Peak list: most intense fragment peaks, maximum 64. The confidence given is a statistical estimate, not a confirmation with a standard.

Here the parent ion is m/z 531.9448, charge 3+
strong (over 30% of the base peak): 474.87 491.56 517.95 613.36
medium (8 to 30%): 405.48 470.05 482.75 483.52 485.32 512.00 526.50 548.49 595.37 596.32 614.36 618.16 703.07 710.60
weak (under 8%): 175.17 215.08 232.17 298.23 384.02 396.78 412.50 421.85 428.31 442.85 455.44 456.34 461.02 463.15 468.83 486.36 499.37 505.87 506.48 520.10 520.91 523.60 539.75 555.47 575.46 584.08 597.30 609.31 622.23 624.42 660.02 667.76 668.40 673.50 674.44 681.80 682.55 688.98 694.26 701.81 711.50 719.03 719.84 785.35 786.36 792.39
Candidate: (carb)-EGIRGPRGDQGPVGR
Match confidence: 85%
PTMs: carbamylation on the N-terminus | Matched intensity: 50% | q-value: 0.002 | Precursor neutral mass: 1592.813 Da | Order not fixed by the main ion series: G2-R4, G5-R7, G8-D9, P12-V13
Annotation: 175.17 (y1), 232.17 (y2), 405.48 (b7++), 428.31 (y4), 474.87 (y14+++), 485.32 (y5), 486.36 (y5 isotope), 491.56 (b9++), 499.37 (b4), 548.49 (y11++), 595.37 (y6-H2O), 596.32 (y6-NH3), 597.30 (y6-NH3 isotope), 613.36 (y6), 614.36 (y6 isotope), 710.60 (b14++), 785.35 (y8), 786.36 (y8 isotope)

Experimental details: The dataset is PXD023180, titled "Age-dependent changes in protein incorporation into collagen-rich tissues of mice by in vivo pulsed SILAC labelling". The sample was prepared from Mus musculus. Experimental condition: treatment: pulsed SILAC heavy lysine diet. Peptides were generated by digestion with trypsin. Fragmentation = CID. The fragment scans are low resolution (about ±0.5 m/z).